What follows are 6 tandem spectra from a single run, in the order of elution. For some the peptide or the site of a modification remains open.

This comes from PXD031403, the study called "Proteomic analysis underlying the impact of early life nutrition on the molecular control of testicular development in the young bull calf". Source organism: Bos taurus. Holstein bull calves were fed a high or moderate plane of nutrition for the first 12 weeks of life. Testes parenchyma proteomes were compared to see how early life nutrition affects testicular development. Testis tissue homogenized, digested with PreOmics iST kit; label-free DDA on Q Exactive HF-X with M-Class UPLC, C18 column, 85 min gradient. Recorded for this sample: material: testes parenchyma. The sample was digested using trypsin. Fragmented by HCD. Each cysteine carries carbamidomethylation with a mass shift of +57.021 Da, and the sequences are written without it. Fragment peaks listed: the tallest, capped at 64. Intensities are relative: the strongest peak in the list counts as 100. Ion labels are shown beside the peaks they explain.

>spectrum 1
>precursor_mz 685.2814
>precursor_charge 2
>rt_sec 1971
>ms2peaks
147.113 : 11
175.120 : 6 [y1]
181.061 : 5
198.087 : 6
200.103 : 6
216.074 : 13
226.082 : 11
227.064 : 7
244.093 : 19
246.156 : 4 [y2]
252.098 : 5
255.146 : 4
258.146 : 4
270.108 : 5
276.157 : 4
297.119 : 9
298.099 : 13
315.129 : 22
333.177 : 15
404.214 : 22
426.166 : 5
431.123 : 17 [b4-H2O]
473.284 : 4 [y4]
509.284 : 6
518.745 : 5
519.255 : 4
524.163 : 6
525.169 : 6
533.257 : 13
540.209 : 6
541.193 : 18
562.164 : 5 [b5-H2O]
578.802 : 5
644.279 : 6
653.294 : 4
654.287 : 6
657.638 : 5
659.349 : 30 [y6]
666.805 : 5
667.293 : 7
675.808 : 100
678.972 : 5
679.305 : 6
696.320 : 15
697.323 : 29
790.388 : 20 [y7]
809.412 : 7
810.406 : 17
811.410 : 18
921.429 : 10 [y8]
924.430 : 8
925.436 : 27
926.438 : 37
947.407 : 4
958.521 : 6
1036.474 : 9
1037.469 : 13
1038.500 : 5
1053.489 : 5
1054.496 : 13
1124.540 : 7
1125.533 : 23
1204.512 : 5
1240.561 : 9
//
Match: EGDM[Oxidation]MMGEQVAR
Probability correct: 90%
Modified residues: oxidation on M4; Observed mass: 1368.548 Da
Further peaks fit a co-eluting peptide: QDAQDLYEAGEK [z=2] - y1 (147.113) | b2 (244.093) | y2 (276.157) | b3 (315.129) | y3 (333.177) | y4 (404.214) | y5 (533.257) | y6 (696.320) | y8 (924.430)

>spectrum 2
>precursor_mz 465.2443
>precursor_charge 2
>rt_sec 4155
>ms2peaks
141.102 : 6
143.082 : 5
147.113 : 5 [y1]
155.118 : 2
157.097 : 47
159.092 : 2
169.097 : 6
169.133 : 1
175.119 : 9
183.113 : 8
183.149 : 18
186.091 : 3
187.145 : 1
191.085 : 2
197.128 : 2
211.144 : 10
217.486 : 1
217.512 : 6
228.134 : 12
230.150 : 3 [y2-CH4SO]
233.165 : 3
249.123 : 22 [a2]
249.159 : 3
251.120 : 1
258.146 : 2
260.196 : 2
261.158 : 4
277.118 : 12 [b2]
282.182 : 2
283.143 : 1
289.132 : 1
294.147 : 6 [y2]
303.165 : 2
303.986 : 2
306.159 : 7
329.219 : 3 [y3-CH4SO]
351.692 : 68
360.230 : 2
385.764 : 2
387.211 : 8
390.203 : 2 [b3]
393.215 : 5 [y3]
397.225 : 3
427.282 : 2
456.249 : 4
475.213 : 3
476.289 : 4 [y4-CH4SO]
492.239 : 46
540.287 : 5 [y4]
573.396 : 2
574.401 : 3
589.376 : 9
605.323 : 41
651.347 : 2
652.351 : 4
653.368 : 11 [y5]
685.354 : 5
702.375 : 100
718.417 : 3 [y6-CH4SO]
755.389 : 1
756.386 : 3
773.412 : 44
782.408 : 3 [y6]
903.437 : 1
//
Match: FELFVM[Oxidation]K
Probability correct: 90%
Modified residues: oxidation on M6; Observed mass: 928.474 Da

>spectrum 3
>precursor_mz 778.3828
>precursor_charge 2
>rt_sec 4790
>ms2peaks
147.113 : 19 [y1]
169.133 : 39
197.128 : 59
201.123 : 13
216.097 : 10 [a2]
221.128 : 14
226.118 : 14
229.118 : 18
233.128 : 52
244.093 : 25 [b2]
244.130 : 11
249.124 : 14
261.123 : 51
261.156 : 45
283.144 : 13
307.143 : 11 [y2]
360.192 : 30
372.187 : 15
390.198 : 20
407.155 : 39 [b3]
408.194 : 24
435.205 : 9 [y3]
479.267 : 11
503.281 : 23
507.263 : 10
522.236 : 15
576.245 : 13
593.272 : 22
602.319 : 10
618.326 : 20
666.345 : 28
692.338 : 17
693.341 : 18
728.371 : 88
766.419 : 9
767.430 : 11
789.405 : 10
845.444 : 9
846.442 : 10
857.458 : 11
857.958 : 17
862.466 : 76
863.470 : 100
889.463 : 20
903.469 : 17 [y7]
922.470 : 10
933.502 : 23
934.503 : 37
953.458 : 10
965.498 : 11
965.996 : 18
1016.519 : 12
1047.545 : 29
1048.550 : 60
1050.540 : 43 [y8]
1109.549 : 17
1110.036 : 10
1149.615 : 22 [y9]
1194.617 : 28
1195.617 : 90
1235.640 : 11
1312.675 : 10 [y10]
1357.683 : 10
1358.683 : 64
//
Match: NEYVFNQLLQCK
Probability correct: 90%
Modified residues: only the fixed ones; Observed mass: 1554.751 Da

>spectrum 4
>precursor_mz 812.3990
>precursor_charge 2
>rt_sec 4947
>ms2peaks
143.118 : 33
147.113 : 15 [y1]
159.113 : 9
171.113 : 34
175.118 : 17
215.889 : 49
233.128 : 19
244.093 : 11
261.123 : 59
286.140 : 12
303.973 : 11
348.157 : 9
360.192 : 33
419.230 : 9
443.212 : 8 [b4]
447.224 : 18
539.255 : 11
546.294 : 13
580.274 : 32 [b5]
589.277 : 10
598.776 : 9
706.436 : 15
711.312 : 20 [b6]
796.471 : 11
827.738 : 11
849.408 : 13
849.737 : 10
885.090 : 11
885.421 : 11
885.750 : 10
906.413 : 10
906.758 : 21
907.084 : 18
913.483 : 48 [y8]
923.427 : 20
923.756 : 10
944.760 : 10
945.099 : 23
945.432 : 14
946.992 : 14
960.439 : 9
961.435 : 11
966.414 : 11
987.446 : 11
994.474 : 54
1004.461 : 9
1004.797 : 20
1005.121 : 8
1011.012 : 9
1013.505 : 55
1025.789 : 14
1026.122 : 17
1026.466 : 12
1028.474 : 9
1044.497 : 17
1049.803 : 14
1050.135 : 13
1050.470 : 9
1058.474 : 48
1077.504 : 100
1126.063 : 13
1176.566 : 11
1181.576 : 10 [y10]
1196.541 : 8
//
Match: [Acetyl]-ASEIHMPGPECLIK
Probability correct: 60%
Observed mass: 1622.783 Da
Further peaks fit a co-eluting peptide: VSPYVPWIEETM[Oxidation]R [z=2] - y1 (175.118) | b4 (447.224) | b5 (546.294) | y8 (1077.504) | y9 (1176.566)

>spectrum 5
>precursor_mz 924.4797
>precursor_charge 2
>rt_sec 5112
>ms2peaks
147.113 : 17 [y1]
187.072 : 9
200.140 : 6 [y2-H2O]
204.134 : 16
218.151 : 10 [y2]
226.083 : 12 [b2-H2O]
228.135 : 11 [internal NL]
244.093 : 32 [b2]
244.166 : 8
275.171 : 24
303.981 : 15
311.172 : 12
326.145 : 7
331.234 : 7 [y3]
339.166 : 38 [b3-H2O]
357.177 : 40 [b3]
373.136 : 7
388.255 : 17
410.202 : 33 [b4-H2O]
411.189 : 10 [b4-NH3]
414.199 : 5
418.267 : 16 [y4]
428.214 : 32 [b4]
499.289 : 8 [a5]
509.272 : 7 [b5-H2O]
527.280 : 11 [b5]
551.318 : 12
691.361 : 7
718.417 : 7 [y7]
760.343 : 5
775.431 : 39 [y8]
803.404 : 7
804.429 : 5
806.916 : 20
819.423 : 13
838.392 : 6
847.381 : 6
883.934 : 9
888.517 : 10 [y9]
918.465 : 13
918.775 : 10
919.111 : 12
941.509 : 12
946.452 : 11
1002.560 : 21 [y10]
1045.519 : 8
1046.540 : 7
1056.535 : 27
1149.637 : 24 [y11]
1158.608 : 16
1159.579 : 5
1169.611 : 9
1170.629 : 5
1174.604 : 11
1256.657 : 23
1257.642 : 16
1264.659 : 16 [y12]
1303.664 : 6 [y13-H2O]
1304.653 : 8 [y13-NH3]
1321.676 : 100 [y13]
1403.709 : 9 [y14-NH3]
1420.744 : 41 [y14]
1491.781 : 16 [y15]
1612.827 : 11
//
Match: ENLAVGDFNLGSNVSLAK
Probability correct: 99%
Modified residues: none; Observed mass: 1846.945 Da
Further peaks fit a co-eluting peptide: GEADAM[Oxidation]SLDGGYLYIAGK [z=2] - b2 (187.072) | y2 (204.134) | y3 (275.171) | b4 (373.136) | y4 (388.255) | y5 (551.318) | y9 (941.509) | y10 (1056.535) | y12 (1256.657)

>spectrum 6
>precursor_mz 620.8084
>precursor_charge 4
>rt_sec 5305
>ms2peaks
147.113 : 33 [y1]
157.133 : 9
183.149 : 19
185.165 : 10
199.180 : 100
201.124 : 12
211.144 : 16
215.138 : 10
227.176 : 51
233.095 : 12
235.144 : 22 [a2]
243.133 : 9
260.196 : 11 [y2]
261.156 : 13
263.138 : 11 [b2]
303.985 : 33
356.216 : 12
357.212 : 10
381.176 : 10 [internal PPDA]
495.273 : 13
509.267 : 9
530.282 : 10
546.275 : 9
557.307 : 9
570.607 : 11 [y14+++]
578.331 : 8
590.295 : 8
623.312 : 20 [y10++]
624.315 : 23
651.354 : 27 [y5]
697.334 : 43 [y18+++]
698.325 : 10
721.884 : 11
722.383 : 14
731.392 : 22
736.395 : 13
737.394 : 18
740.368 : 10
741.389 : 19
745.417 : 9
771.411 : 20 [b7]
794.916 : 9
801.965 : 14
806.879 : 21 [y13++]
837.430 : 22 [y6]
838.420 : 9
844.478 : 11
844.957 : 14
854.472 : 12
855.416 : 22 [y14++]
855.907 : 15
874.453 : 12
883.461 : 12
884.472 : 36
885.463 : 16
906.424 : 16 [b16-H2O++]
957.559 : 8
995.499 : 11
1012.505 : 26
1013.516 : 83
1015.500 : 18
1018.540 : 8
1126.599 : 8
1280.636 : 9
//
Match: VYKPPDAPGYFDGHVWPMYLK
Probability correct: 90%
Modified residues: none; Observed mass: 2479.204 Da